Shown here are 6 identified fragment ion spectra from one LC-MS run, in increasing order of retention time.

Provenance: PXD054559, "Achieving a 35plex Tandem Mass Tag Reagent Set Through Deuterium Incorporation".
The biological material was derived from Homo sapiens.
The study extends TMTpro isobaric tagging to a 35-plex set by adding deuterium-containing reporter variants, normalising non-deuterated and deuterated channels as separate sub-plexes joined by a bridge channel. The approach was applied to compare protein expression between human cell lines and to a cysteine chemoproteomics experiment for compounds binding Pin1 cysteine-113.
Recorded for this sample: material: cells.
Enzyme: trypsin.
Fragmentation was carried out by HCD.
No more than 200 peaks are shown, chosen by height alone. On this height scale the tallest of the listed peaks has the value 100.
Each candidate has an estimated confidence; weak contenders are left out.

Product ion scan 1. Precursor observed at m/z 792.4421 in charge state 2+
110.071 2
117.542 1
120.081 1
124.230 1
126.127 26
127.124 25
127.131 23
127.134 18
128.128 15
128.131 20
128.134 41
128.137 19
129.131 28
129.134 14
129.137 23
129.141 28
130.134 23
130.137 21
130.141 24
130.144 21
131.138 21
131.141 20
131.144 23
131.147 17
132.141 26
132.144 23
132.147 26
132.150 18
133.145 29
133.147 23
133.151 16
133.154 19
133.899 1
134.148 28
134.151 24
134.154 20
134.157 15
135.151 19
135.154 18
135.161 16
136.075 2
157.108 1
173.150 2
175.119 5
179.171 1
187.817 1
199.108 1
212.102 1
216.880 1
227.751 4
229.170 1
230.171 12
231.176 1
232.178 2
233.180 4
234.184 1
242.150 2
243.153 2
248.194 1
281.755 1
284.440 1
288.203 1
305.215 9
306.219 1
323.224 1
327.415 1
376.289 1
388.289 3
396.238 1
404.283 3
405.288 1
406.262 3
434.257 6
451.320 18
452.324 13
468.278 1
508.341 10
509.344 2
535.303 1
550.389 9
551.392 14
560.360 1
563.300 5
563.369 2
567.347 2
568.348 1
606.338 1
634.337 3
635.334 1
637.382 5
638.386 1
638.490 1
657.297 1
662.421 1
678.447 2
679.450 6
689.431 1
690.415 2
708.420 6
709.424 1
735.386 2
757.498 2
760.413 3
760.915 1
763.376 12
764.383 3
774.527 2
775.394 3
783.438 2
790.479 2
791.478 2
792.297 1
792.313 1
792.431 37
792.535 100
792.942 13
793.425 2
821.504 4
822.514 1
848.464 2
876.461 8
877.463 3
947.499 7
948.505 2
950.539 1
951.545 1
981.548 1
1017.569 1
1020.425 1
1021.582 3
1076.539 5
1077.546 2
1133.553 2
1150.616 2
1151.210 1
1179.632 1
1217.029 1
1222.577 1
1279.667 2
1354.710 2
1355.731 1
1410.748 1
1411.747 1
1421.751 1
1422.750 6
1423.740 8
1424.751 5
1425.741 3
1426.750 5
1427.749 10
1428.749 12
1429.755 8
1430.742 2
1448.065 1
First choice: [+304.2071]-EEAELAEGK[+304.2071] - 99%
Theoretical neutral mass: 1582.8699 Da
Precursor mass error: -0.2 ppm
Stretches of unproven order: none
Matched peaks:
mz,ion
128.13,reporter
133.15,reporter
129.13,reporter
134.15,reporter
129.14,reporter
126.13,reporter
132.14,reporter
132.15,reporter
127.12,reporter
134.15,reporter
130.14,reporter
133.15,reporter
132.14,reporter
127.13,reporter
129.14,reporter
130.13,reporter
131.14,reporter
130.14,reporter
130.14,reporter
131.14,reporter
128.13,reporter
134.15,reporter
131.14,reporter
135.15,reporter
133.15,reporter
128.14,reporter
451.32,y1
127.13,reporter
135.15,reporter
132.15,reporter
131.15,reporter
135.16,reporter
133.15,reporter
128.13,reporter
134.16,reporter
129.13,reporter
763.38,b4
508.34,y2
305.22,cleaved tag
876.46,b5
947.50,b6
434.26,b1
708.42,y4
1076.54,b7
637.38,y3
563.30,b2
821.50,y5
406.26,a1
634.34,b3
764.38,b4 isotope
1021.58,y7
877.46,b5 isotope
1077.55,b7 isotope
735.39,a4
783.44,prec-H2O^2+
690.42,y4-H2O
948.51,b6 isotope
509.34,y2 isotope
848.46,a5
1133.55,b8
1150.62,y8
709.42,y4 isotope
951.55,y6 isotope
306.22,cleaved tag isotope
606.34,a3
950.54,y6
535.30,a2
822.51,y5 isotope
638.39,y3 isotope

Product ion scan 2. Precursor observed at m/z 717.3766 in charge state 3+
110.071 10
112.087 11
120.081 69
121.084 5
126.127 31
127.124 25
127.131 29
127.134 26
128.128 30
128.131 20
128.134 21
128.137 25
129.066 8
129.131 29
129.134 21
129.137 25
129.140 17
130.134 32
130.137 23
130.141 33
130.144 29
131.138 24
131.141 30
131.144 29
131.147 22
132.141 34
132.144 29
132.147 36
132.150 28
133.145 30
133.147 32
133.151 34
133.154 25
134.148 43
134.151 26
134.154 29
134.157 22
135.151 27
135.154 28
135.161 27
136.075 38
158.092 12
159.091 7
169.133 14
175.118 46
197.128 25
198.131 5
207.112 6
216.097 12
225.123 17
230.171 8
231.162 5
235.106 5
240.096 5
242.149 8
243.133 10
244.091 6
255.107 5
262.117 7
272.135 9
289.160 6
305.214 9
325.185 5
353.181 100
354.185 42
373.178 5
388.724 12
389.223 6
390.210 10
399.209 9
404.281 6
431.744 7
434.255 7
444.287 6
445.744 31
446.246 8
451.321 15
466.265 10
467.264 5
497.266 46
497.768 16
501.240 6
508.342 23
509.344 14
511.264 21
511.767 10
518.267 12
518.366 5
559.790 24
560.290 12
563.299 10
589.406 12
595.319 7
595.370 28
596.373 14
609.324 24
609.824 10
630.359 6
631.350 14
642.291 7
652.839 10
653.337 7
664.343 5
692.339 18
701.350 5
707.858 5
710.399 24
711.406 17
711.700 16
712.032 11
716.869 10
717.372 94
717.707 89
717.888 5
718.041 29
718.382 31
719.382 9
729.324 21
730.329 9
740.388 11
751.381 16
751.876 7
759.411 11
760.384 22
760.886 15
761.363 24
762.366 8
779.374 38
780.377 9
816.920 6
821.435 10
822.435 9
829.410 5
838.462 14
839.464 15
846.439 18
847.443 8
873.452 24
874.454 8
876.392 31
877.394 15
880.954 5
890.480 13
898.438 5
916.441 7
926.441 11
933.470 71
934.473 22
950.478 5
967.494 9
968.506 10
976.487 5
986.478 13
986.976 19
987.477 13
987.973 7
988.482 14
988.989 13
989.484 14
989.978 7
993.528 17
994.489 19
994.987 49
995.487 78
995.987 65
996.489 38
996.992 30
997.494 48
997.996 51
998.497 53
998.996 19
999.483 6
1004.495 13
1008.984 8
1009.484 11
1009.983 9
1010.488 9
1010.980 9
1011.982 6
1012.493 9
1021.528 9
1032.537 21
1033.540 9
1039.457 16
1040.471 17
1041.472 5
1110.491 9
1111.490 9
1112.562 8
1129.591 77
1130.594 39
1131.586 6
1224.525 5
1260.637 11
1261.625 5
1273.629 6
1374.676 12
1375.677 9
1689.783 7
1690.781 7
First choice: [+304.2071]-RWENMPVSQSLQTNR - 99%
Theoretical neutral mass: 2149.1023 Da
Precursor mass error: +2.6 ppm
Stretches of unproven order: W2-E3, Q9-S10
Matched peaks:
mz,ion
717.37,prec^3+
717.71,prec^3+ isotope
1129.59,y10
933.47,y8
175.12,y1
134.15,reporter
1130.59,y10 isotope
132.15,reporter
133.15,reporter
132.14,reporter
130.14,reporter
130.13,reporter
133.15,reporter
718.38,prec^3+ 3rd isotope
445.74,b4^2+
126.13,reporter
131.14,reporter
128.13,reporter
133.15,reporter
132.14,reporter
131.14,reporter
134.15,reporter
718.04,prec^3+ 2nd isotope
127.13,reporter
130.14,reporter
129.13,reporter
132.15,reporter
135.15,reporter
135.16,reporter
135.15,reporter
134.15,reporter
127.13,reporter
129.14,reporter
127.12,reporter
133.15,reporter
128.14,reporter
559.79,b6^2+
873.45,b4-NH3
131.14,reporter
609.32,b7^2+
130.14,reporter
131.15,reporter
134.16,reporter
934.47,y8 isotope
760.38,b10^2+
511.26,b5^2+
128.13,reporter
1032.54,y9
129.13,reporter
128.13,reporter
846.44,y7
129.14,reporter
993.53,a5
751.38,b10-H2O^2+
711.70,prec-NH3^3+
760.89,b10^2+ isotope
631.35,y5
1004.50,b5-NH3
890.48,b4
158.09,y1-NH3
388.72,b3^2+
1374.68,y12
518.27,y4
560.29,b6^2+ isotope
759.41,b3-NH3
1260.64,y11
712.03,prec-NH3^3+ isotope
112.09,Imm-R-NH3
609.82,b7^2+ isotope
652.84,b8^2+
390.21,y3
511.77,b5^2+ isotope
305.21,cleaved tag
1021.53,b5
272.14,y2-NH3
1375.68,y12 isotope
1033.54,y9 isotope
847.44,y7 isotope
1112.56,y10-NH3
446.25,b4^2+ isotope
874.45,b4-NH3 isotope
1689.78,y14
916.44,y8-NH3
653.34,b8^2+ isotope
1690.78,y14 isotope
159.09,Imm-W
289.16,y2
501.24,y4-NH3
630.36,b2-NH3
389.22,b3^2+ isotope
816.92,b11^2+
701.35,y6-NH3
880.95,b12^2+
231.16,b1^2+
829.41,y7-NH3
373.18,y3-NH3
707.86,b9-H2O^2+

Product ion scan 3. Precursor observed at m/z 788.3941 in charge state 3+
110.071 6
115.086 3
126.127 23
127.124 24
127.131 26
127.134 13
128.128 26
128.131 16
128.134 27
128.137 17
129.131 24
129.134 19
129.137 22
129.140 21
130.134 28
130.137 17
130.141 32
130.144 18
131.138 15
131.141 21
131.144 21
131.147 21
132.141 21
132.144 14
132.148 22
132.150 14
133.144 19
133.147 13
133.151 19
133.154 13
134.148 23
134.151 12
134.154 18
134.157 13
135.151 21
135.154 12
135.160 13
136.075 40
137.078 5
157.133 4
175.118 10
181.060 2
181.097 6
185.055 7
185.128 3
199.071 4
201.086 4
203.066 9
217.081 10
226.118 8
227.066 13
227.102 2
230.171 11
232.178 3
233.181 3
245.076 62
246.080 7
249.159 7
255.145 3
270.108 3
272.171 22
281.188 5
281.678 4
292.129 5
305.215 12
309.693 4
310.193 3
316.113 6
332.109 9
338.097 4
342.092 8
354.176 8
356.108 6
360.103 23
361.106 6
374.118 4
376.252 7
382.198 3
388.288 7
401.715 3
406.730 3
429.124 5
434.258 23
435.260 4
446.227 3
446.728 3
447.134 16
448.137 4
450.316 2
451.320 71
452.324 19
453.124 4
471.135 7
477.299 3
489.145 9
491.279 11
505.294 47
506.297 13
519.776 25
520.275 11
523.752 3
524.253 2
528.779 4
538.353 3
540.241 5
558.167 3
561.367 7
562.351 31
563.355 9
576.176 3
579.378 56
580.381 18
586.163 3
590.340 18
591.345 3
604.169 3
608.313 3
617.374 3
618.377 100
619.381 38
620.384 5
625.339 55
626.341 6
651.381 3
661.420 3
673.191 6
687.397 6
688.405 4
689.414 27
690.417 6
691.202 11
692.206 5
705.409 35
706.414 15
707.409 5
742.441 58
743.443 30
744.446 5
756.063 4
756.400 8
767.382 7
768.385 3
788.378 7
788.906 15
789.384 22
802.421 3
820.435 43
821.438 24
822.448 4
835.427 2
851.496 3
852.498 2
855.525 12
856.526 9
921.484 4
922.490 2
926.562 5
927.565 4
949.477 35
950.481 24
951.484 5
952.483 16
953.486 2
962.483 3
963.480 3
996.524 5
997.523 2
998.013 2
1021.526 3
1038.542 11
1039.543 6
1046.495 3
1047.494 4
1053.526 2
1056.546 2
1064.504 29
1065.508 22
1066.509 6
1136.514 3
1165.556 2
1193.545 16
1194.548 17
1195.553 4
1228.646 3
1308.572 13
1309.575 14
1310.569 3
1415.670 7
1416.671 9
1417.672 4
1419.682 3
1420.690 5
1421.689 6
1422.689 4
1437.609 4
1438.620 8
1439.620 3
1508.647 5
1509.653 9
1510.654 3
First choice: [+304.2071]-EAISDEDEDEALYQK[+304.2071] - 99%
Theoretical neutral mass: 2362.1673 Da
Precursor mass error: -2.9 ppm
Stretches of unproven order: none
Matched peaks:
mz,ion
618.38,b3
451.32,y1
245.08,internal DE
742.44,y3
579.38,y2
505.29,b2
820.44,b5
136.08,Imm-Y
619.38,b3 isotope
949.48,b6
705.41,b4
130.14,reporter
562.35,y2-NH3
743.44,y3 isotope
1064.50,b7
130.13,reporter
128.13,reporter
128.13,reporter
127.13,reporter
950.48,b6 isotope
821.44,b5 isotope
129.13,reporter
127.12,reporter
134.15,reporter
360.10,internal DED
434.26,b1
126.13,reporter
129.14,reporter
1065.51,b7 isotope
132.15,reporter
129.14,reporter
132.14,reporter
131.14,reporter
131.15,reporter
131.14,reporter
135.15,reporter
133.14,reporter
133.15,reporter
129.13,reporter
452.32,y1 isotope
580.38,y2 isotope
130.14,reporter
134.15,reporter
130.14,reporter
128.14,reporter
1194.55,b8 isotope
1193.55,b8
128.13,reporter
447.13,internal SDED
706.41,b4 isotope
131.14,reporter
132.15,reporter
132.14,reporter
1309.58,b9 isotope
127.13,reporter
506.30,b2 isotope
133.15,reporter
227.07,internal DE-H2O
1308.57,b9
133.15,reporter
135.16,reporter
134.16,reporter
134.15,reporter
855.53,y4
135.15,reporter
305.22,cleaved tag
217.08,internal DE-CO
489.15,internal DEDE
332.11,internal SDE
203.07,internal SD
856.53,y4 isotope
563.36,y2-NH3 isotope
342.09,internal DED-H2O
246.08,internal DE isotope
185.06,internal SD-H2O
561.37,y2-H2O
316.11,internal DEA
356.11,internal EDE-H2O
361.11,internal DED isotope
1066.51,b7 2nd isotope
687.40,b4-H2O
292.13,internal YQ
951.48,b6 2nd isotope
137.08,Imm-Y isotope
926.56,y5
744.45,y3 2nd isotope
620.38,b3 2nd isotope
1508.65,b11
448.14,internal SDED isotope
1437.61,b10
688.41,b4-H2O isotope
201.09,internal EA
374.12,internal EDE
921.48,a6
1195.55,b8 2nd isotope
822.45,b5 2nd isotope
927.57,y5 isotope
157.13,internal AI-CO
435.26,b1 isotope
281.68,y2-NH3^2+
1047.49,b7-H2O isotope
477.30,a2
1310.57,b9 2nd isotope
802.42,b5-H2O
185.13,internal AI
1046.50,b7-H2O
1165.56,a8
922.49,a6 isotope

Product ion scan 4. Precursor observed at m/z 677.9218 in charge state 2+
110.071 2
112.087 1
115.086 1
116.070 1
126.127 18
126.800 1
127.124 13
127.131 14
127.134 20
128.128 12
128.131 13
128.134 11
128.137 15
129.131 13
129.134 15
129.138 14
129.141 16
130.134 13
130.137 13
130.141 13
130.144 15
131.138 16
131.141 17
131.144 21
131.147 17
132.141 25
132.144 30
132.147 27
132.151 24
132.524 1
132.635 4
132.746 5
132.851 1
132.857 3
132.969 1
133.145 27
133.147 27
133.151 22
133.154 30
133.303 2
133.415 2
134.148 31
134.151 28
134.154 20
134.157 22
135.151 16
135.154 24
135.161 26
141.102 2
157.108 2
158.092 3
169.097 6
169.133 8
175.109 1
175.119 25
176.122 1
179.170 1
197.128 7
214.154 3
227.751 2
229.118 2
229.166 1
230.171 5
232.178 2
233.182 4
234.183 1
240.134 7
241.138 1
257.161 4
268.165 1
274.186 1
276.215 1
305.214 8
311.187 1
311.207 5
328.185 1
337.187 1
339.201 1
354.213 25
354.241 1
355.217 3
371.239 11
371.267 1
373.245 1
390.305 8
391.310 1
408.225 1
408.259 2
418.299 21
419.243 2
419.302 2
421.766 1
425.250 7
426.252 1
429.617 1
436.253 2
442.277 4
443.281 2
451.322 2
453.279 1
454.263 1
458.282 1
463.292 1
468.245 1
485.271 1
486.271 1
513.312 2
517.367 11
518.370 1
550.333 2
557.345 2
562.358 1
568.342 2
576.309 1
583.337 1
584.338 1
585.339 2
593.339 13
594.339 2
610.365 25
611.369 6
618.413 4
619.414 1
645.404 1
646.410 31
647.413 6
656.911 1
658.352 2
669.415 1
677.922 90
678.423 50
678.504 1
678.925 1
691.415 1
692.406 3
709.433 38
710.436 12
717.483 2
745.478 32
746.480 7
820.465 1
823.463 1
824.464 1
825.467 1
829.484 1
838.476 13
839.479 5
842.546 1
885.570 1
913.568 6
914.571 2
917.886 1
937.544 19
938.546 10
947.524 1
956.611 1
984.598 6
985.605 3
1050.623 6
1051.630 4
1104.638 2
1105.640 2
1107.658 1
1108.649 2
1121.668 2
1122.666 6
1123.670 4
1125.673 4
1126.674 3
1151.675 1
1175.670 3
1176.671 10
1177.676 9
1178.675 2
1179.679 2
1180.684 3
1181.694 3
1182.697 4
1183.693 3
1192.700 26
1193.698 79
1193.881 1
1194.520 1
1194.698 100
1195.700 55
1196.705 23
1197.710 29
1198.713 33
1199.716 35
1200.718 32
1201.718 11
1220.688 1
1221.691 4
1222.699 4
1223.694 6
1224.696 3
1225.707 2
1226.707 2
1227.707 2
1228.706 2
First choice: [+304.2071]-LVEVPAAPVR - 99%
Theoretical neutral mass: 1353.8305 Da
Precursor mass error: -1.1 ppm
Stretches of unproven order: none
Matched peaks:
mz,ion
677.92,prec^2+
678.42,prec^2+ isotope
709.43,y7
745.48,b4
134.15,reporter
646.41,b3
132.14,reporter
133.15,reporter
134.15,reporter
133.15,reporter
133.15,reporter
132.15,reporter
135.16,reporter
132.14,reporter
354.21,y3-NH3
175.12,y1
610.37,y6
135.15,reporter
132.15,reporter
134.16,reporter
133.15,reporter
418.30,b1
131.14,reporter
127.13,reporter
134.15,reporter
937.54,y9
126.13,reporter
131.15,reporter
131.14,reporter
131.14,reporter
129.14,reporter
135.15,reporter
128.14,reporter
129.13,reporter
130.14,reporter
127.13,reporter
129.14,reporter
130.13,reporter
130.14,reporter
838.48,y8
129.13,reporter
593.34,y6-NH3
127.12,reporter
130.14,reporter
128.13,reporter
710.44,y7 isotope
128.13,reporter
128.13,reporter
517.37,b2
371.24,y3
938.55,y9 isotope
305.21,cleaved tag
390.31,a1
240.13,internal PAA
746.48,b4 isotope
425.25,y4-NH3
647.41,b3 isotope
984.60,b7
611.37,y6 isotope
913.57,b6
839.48,y8 isotope
442.28,y4
257.16,y5^2+
618.41,a3
158.09,y1-NH3
355.22,y3-NH3 isotope
985.61,b7 isotope
692.41,y7-NH3
717.48,a4
157.11,y1-H2O
513.31,y5
436.25,internal PAAPV
594.34,y6-NH3 isotope
914.57,b6 isotope
419.30,b1 isotope
443.28,y4 isotope
112.09,Imm-R-NH3
426.25,y4-NH3 isotope
241.14,internal PAA isotope
885.57,a6
339.20,internal VPAA
669.42,prec-NH3^2+
176.12,y1 isotope
337.19,internal PAAP
956.61,a7
268.17,internal VPA
678.93,prec^2+ 2nd isotope
274.19,y2
391.31,a1 isotope
328.19,internal VEV
820.47,y8-H2O
518.37,b2 isotope
619.41,a3 isotope

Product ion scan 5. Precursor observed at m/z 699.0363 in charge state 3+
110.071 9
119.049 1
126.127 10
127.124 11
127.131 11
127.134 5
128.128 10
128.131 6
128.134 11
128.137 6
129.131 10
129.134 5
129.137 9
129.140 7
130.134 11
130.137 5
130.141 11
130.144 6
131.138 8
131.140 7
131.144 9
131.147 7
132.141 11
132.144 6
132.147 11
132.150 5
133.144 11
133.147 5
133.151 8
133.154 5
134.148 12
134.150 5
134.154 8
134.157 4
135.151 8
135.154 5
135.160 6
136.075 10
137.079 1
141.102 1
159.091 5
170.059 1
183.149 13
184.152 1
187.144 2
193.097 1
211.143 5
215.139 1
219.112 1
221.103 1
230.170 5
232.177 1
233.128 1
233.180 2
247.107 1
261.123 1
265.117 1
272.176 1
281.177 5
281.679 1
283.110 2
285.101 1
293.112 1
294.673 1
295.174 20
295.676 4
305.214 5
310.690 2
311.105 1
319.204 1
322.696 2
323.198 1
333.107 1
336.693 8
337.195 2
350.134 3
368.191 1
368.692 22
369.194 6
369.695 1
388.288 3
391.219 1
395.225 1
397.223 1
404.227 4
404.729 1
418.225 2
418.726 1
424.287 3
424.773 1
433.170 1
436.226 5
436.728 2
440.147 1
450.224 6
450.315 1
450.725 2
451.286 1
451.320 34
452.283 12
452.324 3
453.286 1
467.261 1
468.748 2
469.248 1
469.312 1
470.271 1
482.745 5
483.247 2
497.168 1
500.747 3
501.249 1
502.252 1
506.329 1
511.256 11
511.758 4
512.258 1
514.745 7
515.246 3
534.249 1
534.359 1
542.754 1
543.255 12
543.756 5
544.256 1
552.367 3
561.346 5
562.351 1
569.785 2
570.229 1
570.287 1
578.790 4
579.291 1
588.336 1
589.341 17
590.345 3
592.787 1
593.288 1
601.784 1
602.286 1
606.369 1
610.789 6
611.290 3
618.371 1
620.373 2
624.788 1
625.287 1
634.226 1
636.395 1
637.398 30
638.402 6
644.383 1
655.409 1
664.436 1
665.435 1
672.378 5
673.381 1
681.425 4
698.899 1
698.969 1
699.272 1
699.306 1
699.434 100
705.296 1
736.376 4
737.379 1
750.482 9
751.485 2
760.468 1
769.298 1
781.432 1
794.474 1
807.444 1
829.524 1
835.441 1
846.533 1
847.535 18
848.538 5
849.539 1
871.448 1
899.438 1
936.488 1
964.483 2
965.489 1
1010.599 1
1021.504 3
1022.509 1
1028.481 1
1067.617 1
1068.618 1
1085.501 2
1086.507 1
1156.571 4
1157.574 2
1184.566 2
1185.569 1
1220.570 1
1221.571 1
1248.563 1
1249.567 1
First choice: [+304.2071]-FHM[+15.9949]YEGYPLWK[+304.2071] - 99%
Theoretical neutral mass: 2094.0894 Da
Precursor mass error: -1.1 ppm
Stretches of unproven order: none
Matched peaks:
mz,ion
451.32,y1
637.40,y2
368.69,b3^2+
295.17,b2^2+
847.54,y4
589.34,b2
183.15,internal PL-CO
452.28,b1
543.26,b6^2+
134.15,reporter
127.12,reporter
130.14,reporter
128.13,reporter
132.15,reporter
132.14,reporter
130.13,reporter
133.14,reporter
127.13,reporter
129.13,reporter
136.08,Imm-Y
126.13,reporter
128.13,reporter
129.14,reporter
131.14,reporter
110.07,Imm-H
750.48,y3
133.15,reporter
135.15,reporter
131.14,reporter
134.15,reporter
514.75,b5^2+
129.14,reporter
131.15,reporter
131.14,reporter
130.14,reporter
638.40,y2 isotope
128.13,reporter
132.14,reporter
128.14,reporter
135.16,reporter
369.19,b3^2+ isotope
450.22,b4^2+
848.54,y4 isotope
132.15,reporter
130.14,reporter
129.13,reporter
133.15,reporter
561.35,a2
134.15,reporter
133.15,reporter
211.14,internal PL
672.38,b3-CH4SO
127.13,reporter
305.21,cleaved tag
135.15,reporter
543.76,b6^2+ isotope
159.09,Imm-W
134.16,reporter
736.38,b3
295.68,b2^2+ isotope
1021.50,b6-CH4SO
590.35,b2 isotope
515.25,b5^2+ isotope
452.32,y1 isotope
350.13,internal YEG
424.29,a1
751.49,y3 isotope
310.69,y2-NH3^2+
964.48,b5-CH4SO
620.37,y2-NH3
1085.50,b6
450.73,b4^2+ isotope
1184.57,b7-CH4SO
283.11,internal M[+15.9949]Y-CO
453.29,b1 isotope
835.44,b4-CH4SO
1220.57,a7
562.35,a2 isotope
311.11,internal M[+15.9949]Y
1022.51,b6-CH4SO isotope
673.38,b3-CH4SO isotope
293.11,internal YE
1067.62,y6
184.15,internal PL-CO isotope
624.79,b7^2+
1248.56,b7
1028.48,b5
737.38,b3 isotope
899.44,b4
1221.57,a7 isotope
1185.57,b7-CH4SO isotope
497.17,internal M[+15.9949]YEG
440.15,internal M[+15.9949]YE
1086.51,b6 isotope
534.25,b6-H2O^2+
965.49,b5-CH4SO isotope
265.12,internal YE-CO
625.29,b7^2+ isotope
397.22,internal PLW
544.26,b6^2+ 2nd isotope
137.08,Imm-Y isotope
1010.60,y5
369.70,b3^2+ 2nd isotope
1068.62,y6 isotope
1249.57,b7 isotope
233.13,internal YP-CO
261.12,internal YP
319.20,y2^2+
285.10,internal HM[+15.9949]
829.52,y4-H2O
871.45,a4
849.54,y4 2nd isotope

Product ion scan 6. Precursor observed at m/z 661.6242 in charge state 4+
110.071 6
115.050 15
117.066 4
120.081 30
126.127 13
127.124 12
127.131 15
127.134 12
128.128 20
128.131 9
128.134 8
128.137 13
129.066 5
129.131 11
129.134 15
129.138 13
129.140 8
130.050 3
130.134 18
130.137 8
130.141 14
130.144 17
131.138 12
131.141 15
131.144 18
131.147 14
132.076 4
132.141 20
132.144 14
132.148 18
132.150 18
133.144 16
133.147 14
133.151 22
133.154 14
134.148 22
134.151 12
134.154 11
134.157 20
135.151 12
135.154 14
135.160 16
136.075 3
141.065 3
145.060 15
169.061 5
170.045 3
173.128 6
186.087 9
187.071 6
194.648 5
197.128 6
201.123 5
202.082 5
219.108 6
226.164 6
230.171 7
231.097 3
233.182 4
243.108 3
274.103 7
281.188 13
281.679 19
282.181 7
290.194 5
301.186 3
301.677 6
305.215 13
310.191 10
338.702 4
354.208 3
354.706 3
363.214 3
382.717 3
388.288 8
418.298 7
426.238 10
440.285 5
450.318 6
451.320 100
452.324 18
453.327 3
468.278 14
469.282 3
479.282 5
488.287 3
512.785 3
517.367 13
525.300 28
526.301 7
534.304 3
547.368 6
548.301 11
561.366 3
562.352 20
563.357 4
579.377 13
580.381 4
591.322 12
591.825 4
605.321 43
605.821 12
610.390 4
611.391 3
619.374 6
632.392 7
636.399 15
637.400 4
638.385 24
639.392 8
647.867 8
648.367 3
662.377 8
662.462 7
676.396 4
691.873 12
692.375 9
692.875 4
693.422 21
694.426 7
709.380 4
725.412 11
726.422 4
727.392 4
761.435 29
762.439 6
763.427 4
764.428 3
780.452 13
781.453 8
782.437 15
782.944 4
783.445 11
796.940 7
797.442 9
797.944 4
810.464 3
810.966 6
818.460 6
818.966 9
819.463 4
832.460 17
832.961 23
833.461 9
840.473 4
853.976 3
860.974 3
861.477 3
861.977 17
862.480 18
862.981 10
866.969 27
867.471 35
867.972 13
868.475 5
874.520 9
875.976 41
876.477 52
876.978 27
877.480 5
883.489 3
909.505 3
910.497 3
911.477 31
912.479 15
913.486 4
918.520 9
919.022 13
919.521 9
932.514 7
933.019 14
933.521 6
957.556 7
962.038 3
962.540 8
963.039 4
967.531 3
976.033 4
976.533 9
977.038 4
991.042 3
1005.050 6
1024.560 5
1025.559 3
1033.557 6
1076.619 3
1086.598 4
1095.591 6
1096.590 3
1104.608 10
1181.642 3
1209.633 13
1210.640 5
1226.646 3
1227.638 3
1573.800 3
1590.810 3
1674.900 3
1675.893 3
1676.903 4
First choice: [+304.2071]-YGISGELAMRPLASLSGGQK[+304.2071] - 99%
Theoretical neutral mass: 2642.4711 Da
Precursor mass error: -1.3 ppm
Stretches of unproven order: P11-L12
Matched peaks:
mz,ion
451.32,y1
876.48,b14^2+ isotope
875.98,b14^2+
867.47,b14-NH3^2+
911.48,b6
525.30,b2
866.97,b14-H2O^2+
876.98,b14^2+ 2nd isotope
638.39,b3
832.96,b13^2+ isotope
134.15,reporter
133.15,reporter
693.42,y4
132.14,reporter
134.16,reporter
562.35,y2-NH3
128.13,reporter
281.68,y2-NH3^2+
132.15,reporter
132.15,reporter
130.13,reporter
452.32,y1 isotope
131.14,reporter
130.14,reporter
832.46,b13^2+
135.16,reporter
133.14,reporter
131.14,reporter
782.44,b5
145.06,internal SG
636.40,y3
115.05,internal GG
129.13,reporter
127.13,reporter
912.48,b6 isotope
130.14,reporter
133.15,reporter
132.14,reporter
135.15,reporter
933.02,b15^2+ isotope
133.15,reporter
468.28,b1
131.15,reporter
126.13,reporter
867.97,b14-NH3^2+ isotope
579.38,y2
305.22,cleaved tag
128.14,reporter
780.45,y5
129.14,reporter
131.14,reporter
127.13,reporter
127.12,reporter
691.87,b10^2+
135.15,reporter
134.15,reporter
134.15,reporter
783.45,b5 isotope
725.41,b4
129.13,reporter
310.19,y3-NH3^2+
186.09,internal GQ
128.13,reporter
692.38,b10^2+ isotope
797.44,b12^2+ isotope
833.46,b13^2+ 2nd isotope
129.14,reporter
130.14,reporter
128.13,reporter
639.39,b3 isotope
781.45,y5 isotope
796.94,b12^2+
932.51,b15^2+
526.30,b2 isotope
694.43,y4 isotope
274.10,internal SGE
282.18,internal PLA
619.37,y3-NH3
187.07,internal GE
1095.59,b8
226.16,y1^2+
933.52,b15^2+ 2nd isotope
173.13,internal IS-CO
169.06,internal GE-H2O
868.48,b14-NH3^2+ 2nd isotope
201.12,internal IS
1024.56,b7
877.48,b14^2+ 3rd isotope
290.19,y2^2+
440.29,a1
202.08,internal SGG
637.40,y3 isotope
676.40,y4-NH3
563.36,y2-NH3 isotope
610.39,a3
726.42,b4 isotope
797.94,b12^2+ 2nd isotope
580.38,y2 isotope
763.43,y5-NH3
117.07,internal SG-CO
913.49,b6 2nd isotope
976.03,b16^2+
338.70,y4-NH3^2+
692.88,b10^2+ 2nd isotope
1226.65,b9
967.53,b16-NH3^2+
1096.59,b8 isotope
810.46,y13^2+
764.43,y5-NH3 isotope
243.11,internal GGQ
611.39,a3 isotope
136.08,Imm-Y
561.37,y2-H2O
453.33,y1 2nd isotope
1025.56,b7 isotope
469.28,b1 isotope